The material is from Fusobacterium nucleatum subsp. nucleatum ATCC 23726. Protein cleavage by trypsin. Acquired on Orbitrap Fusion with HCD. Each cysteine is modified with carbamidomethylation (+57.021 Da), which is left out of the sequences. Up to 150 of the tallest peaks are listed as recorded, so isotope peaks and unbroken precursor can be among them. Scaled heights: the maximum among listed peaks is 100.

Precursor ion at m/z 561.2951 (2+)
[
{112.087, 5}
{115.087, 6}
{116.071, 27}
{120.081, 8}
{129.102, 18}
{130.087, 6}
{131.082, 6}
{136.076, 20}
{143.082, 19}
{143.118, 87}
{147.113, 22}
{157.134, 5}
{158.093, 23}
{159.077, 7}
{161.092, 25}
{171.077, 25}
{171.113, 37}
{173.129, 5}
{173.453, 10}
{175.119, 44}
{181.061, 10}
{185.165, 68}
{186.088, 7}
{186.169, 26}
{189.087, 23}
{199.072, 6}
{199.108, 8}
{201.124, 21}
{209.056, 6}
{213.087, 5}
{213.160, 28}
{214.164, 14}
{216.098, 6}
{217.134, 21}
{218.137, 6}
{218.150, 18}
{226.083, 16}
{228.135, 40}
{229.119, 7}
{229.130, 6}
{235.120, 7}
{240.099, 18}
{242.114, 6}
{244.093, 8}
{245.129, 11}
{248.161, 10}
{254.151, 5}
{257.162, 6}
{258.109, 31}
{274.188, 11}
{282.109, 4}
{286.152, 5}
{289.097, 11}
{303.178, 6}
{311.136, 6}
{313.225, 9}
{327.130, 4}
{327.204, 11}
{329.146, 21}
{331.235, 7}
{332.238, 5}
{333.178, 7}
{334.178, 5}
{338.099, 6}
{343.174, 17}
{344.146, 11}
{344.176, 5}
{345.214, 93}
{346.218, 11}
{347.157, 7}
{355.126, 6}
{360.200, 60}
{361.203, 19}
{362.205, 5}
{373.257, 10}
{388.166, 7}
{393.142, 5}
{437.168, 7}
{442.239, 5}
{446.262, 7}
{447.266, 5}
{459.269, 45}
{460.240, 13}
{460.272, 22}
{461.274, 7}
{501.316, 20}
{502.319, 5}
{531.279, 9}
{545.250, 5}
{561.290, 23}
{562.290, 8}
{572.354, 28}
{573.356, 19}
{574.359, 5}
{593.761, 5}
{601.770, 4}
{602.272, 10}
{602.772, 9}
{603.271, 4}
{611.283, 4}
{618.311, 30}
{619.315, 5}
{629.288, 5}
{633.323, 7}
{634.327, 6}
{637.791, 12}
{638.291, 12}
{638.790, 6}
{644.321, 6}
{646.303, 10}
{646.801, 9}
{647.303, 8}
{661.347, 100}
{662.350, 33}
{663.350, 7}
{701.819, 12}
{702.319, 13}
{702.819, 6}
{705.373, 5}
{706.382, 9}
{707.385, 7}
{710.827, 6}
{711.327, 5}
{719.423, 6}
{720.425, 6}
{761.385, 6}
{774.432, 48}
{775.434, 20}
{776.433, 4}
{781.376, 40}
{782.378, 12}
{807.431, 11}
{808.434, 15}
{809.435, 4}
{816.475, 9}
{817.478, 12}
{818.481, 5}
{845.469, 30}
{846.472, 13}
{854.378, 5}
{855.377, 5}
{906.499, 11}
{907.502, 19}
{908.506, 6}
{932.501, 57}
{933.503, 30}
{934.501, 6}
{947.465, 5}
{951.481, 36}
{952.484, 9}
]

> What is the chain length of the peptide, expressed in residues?
Residue count: 11.

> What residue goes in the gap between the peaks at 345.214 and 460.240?
Measured gap 115.026 versus residue mass 115.027: a match to aspartate (D).

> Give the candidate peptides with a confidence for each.
AVGLYSADPTK
Match probability: 99%

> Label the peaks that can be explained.
129.102 y1-H2O | 130.087 y1-NH3 | 136.076 immonium Y | 143.118 a2 | 147.113 y1 | 171.113 b2 | 228.135 b3 | 248.161 y2 | 327.204 y3-H2O | 334.178 int. GLY | 345.214 y3 | 346.218 y3 isotope | 437.168 int. YSAD | 460.240 y4 | 531.279 y5 | 618.311 y6 | 619.315 y6 isotope | 781.376 y7 | 782.378 y7 isotope | 951.481 y9 | 952.484 y9 isotope
Probable second peptide in the scan: STSAICQVVR, 2+, precursor 560.79. Ions: 175.119 y1 | 189.087 b2 | 274.188 y2 | 347.157 b4 | 373.257 y3 | 501.316 y4 | 661.347 y5 | 774.432 y6 | 845.469 y7 | 932.501 y8